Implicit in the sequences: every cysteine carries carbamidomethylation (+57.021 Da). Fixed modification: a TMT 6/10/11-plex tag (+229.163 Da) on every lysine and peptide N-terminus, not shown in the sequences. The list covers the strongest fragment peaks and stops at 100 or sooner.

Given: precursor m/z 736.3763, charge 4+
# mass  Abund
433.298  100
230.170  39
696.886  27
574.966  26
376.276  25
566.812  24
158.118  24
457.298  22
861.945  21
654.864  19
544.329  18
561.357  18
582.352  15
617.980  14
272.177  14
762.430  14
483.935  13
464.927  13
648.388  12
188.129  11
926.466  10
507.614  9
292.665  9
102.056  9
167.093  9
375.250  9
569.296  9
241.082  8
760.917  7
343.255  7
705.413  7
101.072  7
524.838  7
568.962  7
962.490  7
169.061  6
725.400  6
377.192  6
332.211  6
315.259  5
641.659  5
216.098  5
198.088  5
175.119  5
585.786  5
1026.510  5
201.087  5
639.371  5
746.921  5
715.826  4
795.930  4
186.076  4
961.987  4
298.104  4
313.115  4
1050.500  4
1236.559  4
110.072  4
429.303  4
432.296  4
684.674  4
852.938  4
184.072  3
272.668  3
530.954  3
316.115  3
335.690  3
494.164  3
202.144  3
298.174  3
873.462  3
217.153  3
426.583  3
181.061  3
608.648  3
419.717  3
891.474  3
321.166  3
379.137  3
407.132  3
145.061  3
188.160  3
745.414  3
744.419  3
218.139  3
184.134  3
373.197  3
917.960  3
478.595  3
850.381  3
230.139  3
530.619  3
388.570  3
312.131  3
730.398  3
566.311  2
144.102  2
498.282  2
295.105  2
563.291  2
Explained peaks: 376.276 -> y1 +K; 433.298 -> y2 +G; 217.153 -> y2^2+; 561.357 -> y3 +Q; 648.388 -> y4 +S; 705.413 -> y5 +G; 762.430 -> y6 +G; 891.474 -> y7 +E; 343.255 -> b1 +L; 457.298 -> b2 +N; 524.838 -> b5^2+ +PHK; 582.352 -> b6^2+ +D; 388.570 -> b6^3+; 639.371 -> b7^2+ +N; 426.583 -> b7^3+; 696.886 -> b8^2+ +D; 464.927 -> b8^3+; 725.400 -> b9^2+ +G; 483.935 -> b9^3+; 760.917 -> b10^2+ +A; 507.614 -> b10^3+; 861.945 -> b12^2+ +SD; 574.966 -> b12^3+; 926.466 -> b13^2+ +E; 617.980 -> b13^3+; 961.987 -> b14^2+ +A; 641.659 -> b14^3+; 1026.510 -> b15^2+ +E; 684.674 -> b15^3+; 544.329 -> y3-NH3; 272.668 -> y3-NH3^2+; 744.419 -> y6-H2O; 873.462 -> y7-H2O; 852.938 -> b12-H2O^2+; 917.960 -> b13-NH3^2+; 315.259 -> a1; 429.303 -> a2; 145.061 -> int(GS); 198.088 -> int(SQ-H2O); 201.087 -> int(EA); 216.098 -> int(SQ); 298.104 -> int(DEA-H2O); 316.115 -> int(DEA); 101.072 -> imm Q; 102.056 -> imm E; 110.072 -> imm H; 230.170 -> intact tag; 962.490 -> b14^2+ isotope
Assignment: LNPHKDNDGASDEAEEGGSQGK
P(correct): 0.99
Other candidates: none in contention
Modified residues: only the fixed ones | Formula: C113[13C]12H199N32[15N]3O46 | Intensity explained: 66% | Bonds covered: 18 of 21 | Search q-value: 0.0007 | From protein: Protein phosphatase 1B (Ppm1b, Q99NF7) | Position in protein: 370-391

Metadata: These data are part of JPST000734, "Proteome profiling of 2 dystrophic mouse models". Sample from Mus musculus. Experimental condition: strain: C57BL/6 background; material: tibialis anterior muscle; health: mixed: healthy and Duchenne muscular dystrophy models; multiplexed genotypes: wild type, mdx, mdx52 (3 mice each); fraction: IEF fraction 40. Proteins were cut into peptides with trypsin. Instrument used: Q Exactive. Fragmentation used: HCD.